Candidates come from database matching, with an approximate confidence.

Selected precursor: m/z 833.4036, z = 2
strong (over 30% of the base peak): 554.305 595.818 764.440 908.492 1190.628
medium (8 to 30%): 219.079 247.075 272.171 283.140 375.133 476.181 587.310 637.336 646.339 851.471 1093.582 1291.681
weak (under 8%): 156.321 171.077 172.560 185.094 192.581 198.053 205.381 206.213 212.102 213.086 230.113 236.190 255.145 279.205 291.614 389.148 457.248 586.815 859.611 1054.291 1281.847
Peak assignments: internal SP = 185.094 | internal QT-H2O = 212.102 | a2+ = 219.079 | internal QT = 230.113 | b2+ = 247.075 | y2-NH3+ = 255.145 | y2+ = 272.171 | internal PGQ = 283.140 | b3+ = 375.133 | y4+ = 457.248 | b4+ = 476.181 | y5+ = 554.305 | y12-H2O++ = 586.815 | y12-NH3++ = 587.310 | y12++ = 595.818 | y13-H2O++ = 637.336 | y13++ = 646.339 | y7+ = 764.440 | y8+ = 851.471 | y9+ = 908.492 | y11+ = 1093.582 | y12+ = 1190.628 | y13+ = 1291.681
First choice: N(deam)MQTPGQGSPLPGQPR (98%)
PTMs: deamidation on N1 | Monoisotopic mass: 1664.7941 Da | Error: -0.8 ppm | Matched intensity: 92% | Species: Homo sapiens | Order not fixed by the main ion series: N1-M2, G6-Q7, P10-L11, G13-Q14, P15-R16

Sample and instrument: Organism(s): Homo sapiens. Fragmentation method: HCD.